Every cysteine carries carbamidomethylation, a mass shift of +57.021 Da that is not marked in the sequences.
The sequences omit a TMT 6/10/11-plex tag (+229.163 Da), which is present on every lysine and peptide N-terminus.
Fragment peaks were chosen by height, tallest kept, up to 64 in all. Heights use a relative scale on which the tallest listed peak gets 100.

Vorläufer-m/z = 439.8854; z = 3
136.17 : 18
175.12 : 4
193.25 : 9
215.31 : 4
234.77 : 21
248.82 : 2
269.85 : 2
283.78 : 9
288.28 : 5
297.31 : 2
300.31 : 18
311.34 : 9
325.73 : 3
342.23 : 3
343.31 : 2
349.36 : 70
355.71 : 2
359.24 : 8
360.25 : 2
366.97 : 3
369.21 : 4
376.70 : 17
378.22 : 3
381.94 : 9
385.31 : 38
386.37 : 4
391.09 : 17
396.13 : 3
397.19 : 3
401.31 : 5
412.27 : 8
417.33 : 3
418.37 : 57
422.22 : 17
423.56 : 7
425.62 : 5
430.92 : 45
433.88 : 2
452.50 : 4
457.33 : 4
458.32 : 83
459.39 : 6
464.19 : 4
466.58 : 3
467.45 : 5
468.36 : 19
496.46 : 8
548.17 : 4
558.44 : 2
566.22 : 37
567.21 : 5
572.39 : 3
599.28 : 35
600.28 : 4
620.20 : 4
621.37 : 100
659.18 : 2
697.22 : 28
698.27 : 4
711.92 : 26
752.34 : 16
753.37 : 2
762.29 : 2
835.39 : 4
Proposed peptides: {"EVYMT[Phospho]PLR": 0.99}
Theoretical neutral mass: 1316.6403 Da; Precursor mass error: -4.5 ppm; Intensity explained: 76%; Cleavages seen: 7 of 7; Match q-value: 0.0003; Protein match: Condensin complex subunit 3 (NCAPG, Q9BPX3); Taxon: Homo sapiens; Neutral mass: 1316.634 Da
Fragment annotation: 175.12 (y1), 288.28 (y2), 385.31 (y3), 193.25 (y3++), 566.22 (y4), 283.78 (y4++), 697.22 (y5), 349.36 (y5++), 430.92 (y6++), 359.24 (b1), 458.32 (b2), 621.37 (b3), 311.34 (b3++), 752.34 (b4), 376.70 (b4++), 572.39 (b7++), 468.36 (y4-H3PO4), 234.77 (y4-H3PO4++), 300.31 (y5-H3PO4++), 381.94 (y6-H3PO4++), 835.39 (b5-H3PO4), 418.37 (b5-H3PO4++), 136.17 (imm. Y), 360.25 (b1 isotope), 386.37 (y3 isotope), 459.39 (b2 isotope), 567.21 (y4 isotope), 698.27 (y5 isotope), 753.37 (b4 isotope)

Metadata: The sample analysed here came from Homo sapiens. Conditions of this sample: strain: HEK293T; material: cells; extract: phosphopeptide enrichment (Fe-NTA); fraction: 4. The digestion used trypsin. The measurements used Orbitrap Fusion Lumos as the mass spectrometer and CID for fragmentation. The fragment scans are low resolution (about ±0.5 m/z).